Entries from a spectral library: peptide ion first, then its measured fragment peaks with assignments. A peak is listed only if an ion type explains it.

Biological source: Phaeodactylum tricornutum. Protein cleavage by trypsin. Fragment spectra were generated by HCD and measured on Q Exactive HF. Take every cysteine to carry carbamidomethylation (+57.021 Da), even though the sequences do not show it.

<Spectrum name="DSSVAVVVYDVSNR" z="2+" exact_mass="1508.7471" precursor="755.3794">
<m_z>136.0760 143.1182 171.1126 175.1186 185.0560 187.1080 258.1450 272.0881 371.1546 389.1702 442.1918 460.2025 475.2623 541.2582 590.2858 753.3472 852.4185 951.4880 1050.5664 1121.6025</m_z>
<intensity>5469 1344 3076 7920 1192 1462 2469 8154 5083 1223 2856 3643 7437 1233 1029 5527 7144 10000 5151 6250</intensity>
<label>"imm(Y)" "VA-CO internal" "VA internal" "y1" "b2-H2O" "SV internal" "SVA internal" "b3-H2O" "b4-H2O" "b4" "b5-H2O" "b5" "y4" "b6-H2O" "y5" "y6" "y7" "y8" "y9" "y10"</label>
</Spectrum>
Assignment confidence: 0.99